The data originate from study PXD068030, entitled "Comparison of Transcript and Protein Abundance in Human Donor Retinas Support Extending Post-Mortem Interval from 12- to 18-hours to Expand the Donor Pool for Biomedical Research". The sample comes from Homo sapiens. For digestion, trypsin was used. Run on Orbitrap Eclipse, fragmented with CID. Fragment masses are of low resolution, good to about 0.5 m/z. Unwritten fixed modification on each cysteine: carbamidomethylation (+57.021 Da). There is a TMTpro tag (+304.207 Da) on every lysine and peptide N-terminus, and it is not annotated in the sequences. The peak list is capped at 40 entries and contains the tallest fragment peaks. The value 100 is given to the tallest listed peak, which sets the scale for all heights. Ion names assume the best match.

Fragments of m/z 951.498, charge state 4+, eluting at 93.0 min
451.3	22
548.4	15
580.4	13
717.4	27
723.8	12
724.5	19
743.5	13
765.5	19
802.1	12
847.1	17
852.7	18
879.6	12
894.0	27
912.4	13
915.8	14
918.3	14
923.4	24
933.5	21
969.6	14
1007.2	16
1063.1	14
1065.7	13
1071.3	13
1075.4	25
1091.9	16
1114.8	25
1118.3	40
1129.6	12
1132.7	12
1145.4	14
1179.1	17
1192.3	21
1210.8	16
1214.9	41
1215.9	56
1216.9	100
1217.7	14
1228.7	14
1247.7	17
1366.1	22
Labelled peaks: 451.3 = y1; 580.4 = y2; 717.4 = y3; 743.5 = y13^3; 765.5 = b4; 969.6 = b6; 1071.3 = y12^2; 1075.4 = b22^3; 1114.8 = y13^2; 1118.3 = b23^3; 1129.6 = y23^3; 1132.7 = b7; 1179.1 = y14^2; 1214.9 = y15^2; 1247.7 = b8; 1366.1 = b18^2
Leading candidate: LLSFFGYDQAESEVEKYDENLHEK (high)
Molecular formula: C154[13C]21H263N33[15N]6O54
Intensity explained: 39%
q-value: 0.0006
Protein: Intermembrane lipid transfer protein VPS13D (VPS13D, Q5THJ4)
Taxon: Homo sapiens
Observed mass: 3801.963 Da